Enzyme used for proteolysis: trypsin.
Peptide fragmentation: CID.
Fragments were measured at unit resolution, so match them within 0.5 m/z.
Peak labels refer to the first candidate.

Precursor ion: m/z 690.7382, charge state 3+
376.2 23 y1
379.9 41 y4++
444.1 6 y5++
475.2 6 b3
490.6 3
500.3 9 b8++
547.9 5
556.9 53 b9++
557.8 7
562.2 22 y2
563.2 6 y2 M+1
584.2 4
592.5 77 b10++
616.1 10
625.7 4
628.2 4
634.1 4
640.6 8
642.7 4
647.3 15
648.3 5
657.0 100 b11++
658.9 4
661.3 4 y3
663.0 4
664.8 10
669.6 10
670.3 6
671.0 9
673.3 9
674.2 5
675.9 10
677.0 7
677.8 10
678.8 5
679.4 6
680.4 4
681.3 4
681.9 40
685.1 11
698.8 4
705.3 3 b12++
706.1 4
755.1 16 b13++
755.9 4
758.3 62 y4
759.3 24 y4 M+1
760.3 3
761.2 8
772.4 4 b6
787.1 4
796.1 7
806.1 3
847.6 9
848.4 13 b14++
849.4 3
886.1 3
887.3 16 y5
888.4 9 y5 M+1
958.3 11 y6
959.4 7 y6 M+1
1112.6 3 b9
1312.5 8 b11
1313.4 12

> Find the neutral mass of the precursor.
Mass (neutral) 2069.193 Da, computed as (m/z − 1.00728) × 3.

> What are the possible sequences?
[TMT6plex]-TGSPLSLNLAEPVWK[TMT6plex]
How sure: almost certain